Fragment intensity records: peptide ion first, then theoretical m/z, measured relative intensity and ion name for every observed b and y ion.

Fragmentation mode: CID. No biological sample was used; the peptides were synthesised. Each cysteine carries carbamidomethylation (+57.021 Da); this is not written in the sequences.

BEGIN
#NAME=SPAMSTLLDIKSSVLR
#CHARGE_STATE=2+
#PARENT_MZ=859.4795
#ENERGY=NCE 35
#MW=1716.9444
"mz","abundance","label"
"256.1292","68","b3"
"288.2030","43","y2"
"387.1697","168","b4"
"387.2714","168","y3"
"459.2744","63","y8++"
"474.2017","162","b5"
"474.3035","162","y4"
"561.3355","422","y5"
"572.3585","65","y10++"
"575.2494","38","b6"
"579.3154","65","b11++"
"666.3474","170","b13++"
"666.3983","170","y12++"
"688.3334","154","b7"
"689.4304","518","y6"
"715.8816","243","b14++"
"731.9185","409","y13++"
"767.4371","450","y14++"
"772.4236","128","b15++"
"801.4175","259","b8"
"802.5145","915","y7"
"916.4445","363","b9"
"917.5414","914","y8"
"1029.5286","91","b10"
"1030.6255","999","y9"
"1143.7096","367","y10"
"1157.6234","202","b11"
"1244.6555","338","b12"
"1244.7573","338","y11"
"1331.6875","337","b13"
"1331.7893","337","y12"
"1430.7560","63","b14"
"1462.8298","59","y13"
"1533.8669","42","y14"
"1543.8400","77","b15"
END

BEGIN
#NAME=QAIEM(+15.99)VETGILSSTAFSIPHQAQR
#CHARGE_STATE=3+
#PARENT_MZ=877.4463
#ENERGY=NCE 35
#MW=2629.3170
"mz","abundance","label"
"303.1775","6","y2"
"313.1870","21","b3"
"368.6961","138","y6++"
"374.2146","70","y3"
"425.2381","103","y7++"
"442.2296","102","b4"
"468.7541","42","y8++"
"502.2732","128","y4"
"542.2883","73","y9++"
"589.2650","124","b5"
"628.3307","137","y11++"
"639.3322","104","y5"
"688.3334","117","b6"
"715.3628","161","y13++"
"736.3849","897","y6"
"771.9048","424","y14++"
"817.3760","125","b7"
"828.4468","175","y15++"
"849.4689","385","y7"
"856.9576","622","y16++"
"907.4814","359","y17++"
"918.4237","100","b8"
"936.5010","171","y8"
"972.0027","999","y18++"
"975.4452","91","b9"
"1021.5369","507","y19++"
"1083.5695","141","y9"
"1088.5293","66","b10"
"1095.0546","302","y20++"
"1129.0621","36","b21++"
"1154.6066","90","y10"
"1164.5807","57","b22++"
"1201.6133","50","b11"
"1228.6100","124","b23++"
"1251.6365","62","y23++"
"1255.6542","26","y11"
"1288.6454","37","b12"
"1342.6863","51","y12"
"1375.6774","14","b13"
"1429.7183","33","y13"
"1476.7251","7","b14"
"1542.8024","14","y14"
"1547.7622","8","b15"
"1655.8864","5","y15"
"1694.8306","8","b16"
"1813.9556","5","y17"
END

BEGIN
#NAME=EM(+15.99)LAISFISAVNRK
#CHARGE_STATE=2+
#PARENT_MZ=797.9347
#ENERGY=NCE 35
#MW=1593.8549
"mz","abundance","label"
"277.0853","49","b2"
"303.2139","50","y2"
"390.1693","59","b3"
"394.2429","11","y7++"
"417.2568","117","y3"
"461.2065","127","b4"
"511.2931","54","y9++"
"516.3253","97","y4"
"567.8351","79","y10++"
"574.2905","92","b5"
"587.3624","128","y5"
"603.3537","84","y11++"
"659.8957","140","y12++"
"661.3225","58","b6"
"674.3944","477","y6"
"733.4134","234","y13++"
"787.4785","272","y7"
"808.3909","34","b7"
"921.4750","57","b8"
"934.5469","278","y8"
"1008.5070","20","b9"
"1021.5789","999","y9"
"1079.5442","37","b10"
"1134.6630","382","y10"
"1178.6125","27","b11"
"1205.7001","184","y11"
"1292.6555","11","b12"
"1318.7842","67","y12"
"1448.7566","49","b13"
"1465.8196","7","y13"
END

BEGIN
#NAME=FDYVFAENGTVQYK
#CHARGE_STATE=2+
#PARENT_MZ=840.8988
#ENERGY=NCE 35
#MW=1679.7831
"mz","abundance","label"
"263.1026","25","b2"
"310.1761","151","y2"
"405.2112","4","y7++"
"426.1660","259","b3"
"438.2347","267","y3"
"505.2511","3","y9++"
"525.2344","250","b4"
"537.3031","171","y4"
"578.7853","13","y10++"
"628.3195","21","y11++"
"638.3508","81","y5"
"672.3028","259","b5"
"695.3723","312","y6"
"709.8512","112","y12++"
"743.3399","203","b6"
"767.3646","3","y13++"
"809.4152","456","y7"
"872.3825","200","b7"
"938.4578","418","y8"
"986.4254","115","b8"
"1009.4949","603","y9"
"1043.4469","37","b9"
"1144.4945","90","b10"
"1156.5634","999","y10"
"1243.5630","191","b11"
"1255.6317","170","y11"
"1371.6216","306","b12"
"1418.6951","20","y12"
"1533.7220","9","y13"
"1534.6849","121","b13"
END

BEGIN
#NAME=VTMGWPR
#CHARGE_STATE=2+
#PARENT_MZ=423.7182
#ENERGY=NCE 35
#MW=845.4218
"mz","abundance","label"
"175.1190","13","y1"
"201.1234","310","b2"
"258.1399","4","y4++"
"272.1717","146","y2"
"323.6601","215","y5++"
"332.1638","15","b3"
"374.1840","73","y6++"
"389.1853","59","b4"
"458.2510","100","y3"
"515.2725","356","y4"
"575.2646","71","b5"
"646.3130","999","y5"
"672.3174","9","b6"
"747.3607","93","y6"
END

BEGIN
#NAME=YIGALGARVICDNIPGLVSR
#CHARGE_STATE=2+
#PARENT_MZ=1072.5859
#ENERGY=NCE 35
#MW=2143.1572
"mz","abundance","label"
"334.1761","5","b3"
"361.2194","9","y3"
"405.2133","6","b4"
"474.3035","12","y4"
"518.2973","10","b5"
"531.3250","14","y5"
"565.7848","3","y10++"
"575.3188","7","b6"
"622.3268","2","y11++"
"628.3777","196","y6"
"645.3372","4","b12++"
"646.3559","5","b7"
"702.3586","6","b13++"
"741.4617","63","y7"
"749.9116","8","y13++"
"758.9007","6","b14++"
"785.4301","26","y14++"
"802.4570","47","b8"
"807.4271","2","b15++"
"813.9409","13","y15++"
"835.9378","3","b16++"
"855.5047","932","y8"
"870.4829","17","y16++"
"892.4798","2","b17++"
"901.5254","17","b9"
"906.0015","7","y17++"
"934.5122","16","y18++"
"970.5316","49","y9"
"985.5300","4","b19++"
"991.0542","13","y19++"
"1014.6095","48","b10"
"1130.5623","61","y10"
"1174.6401","18","b11"
"1243.6464","82","y11"
"1289.6671","999","b12"
"1342.7147","94","y12"
"1403.7100","90","b13"
"1498.8159","11","y13"
"1516.7941","178","b14"
"1569.8530","4","y14"
"1613.8468","6","b15"
"1626.8744","3","y15"
"1670.8683","9","b16"
"1739.9585","1","y16"
"1783.9524","20","b17"
"1810.9956","1","y17"
"1868.0171","3","y18"
"1883.0208","16","b18"
"1970.0527","20","b19"
END

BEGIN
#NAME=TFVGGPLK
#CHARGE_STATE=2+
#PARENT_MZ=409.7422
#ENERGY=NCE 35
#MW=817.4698
"mz","abundance","label"
"147.1128","19","y1"
"236.1499","1","y5++"
"249.1234","468","b2"
"260.1969","10","y2"
"285.6841","12","y6++"
"348.1918","142","b3"
"357.2496","9","y3"
"359.2183","14","y7++"
"405.2133","1","b4"
"414.2711","19","y4"
"462.2347","8","b5"
"471.2926","308","y5"
"559.2875","22","b6"
"570.3610","999","y6"
"672.3715","26","b7"
"717.4294","9","y7"
END

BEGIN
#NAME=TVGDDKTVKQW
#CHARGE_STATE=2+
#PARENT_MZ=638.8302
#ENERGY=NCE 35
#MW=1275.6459
"mz","abundance","label"
"201.1234","144","b2"
"205.0972","55","y1"
"258.1448","24","b3"
"331.1870","3","y5++"
"333.1557","196","y2"
"359.1743","26","b7++"
"373.1718","106","b4"
"395.2345","37","y6++"
"452.7480","161","y7++"
"461.2507","281","y3"
"472.7560","49","b9++"
"488.1987","135","b5"
"510.2614","62","y8++"
"536.7853","999","b10++"
"538.7722","921","y9++"
"560.3191","90","y4"
"588.3064","127","y10++"
"616.2937","416","b6"
"661.3668","136","y5"
"717.3414","130","b7"
"789.4617","191","y6"
"816.4098","508","b8"
"904.4887","253","y7"
"944.5048","682","b9"
"1019.5156","37","y8"
"1072.5634","59","b10"
"1076.5371","563","y9"
"1175.6055","2","y10"
END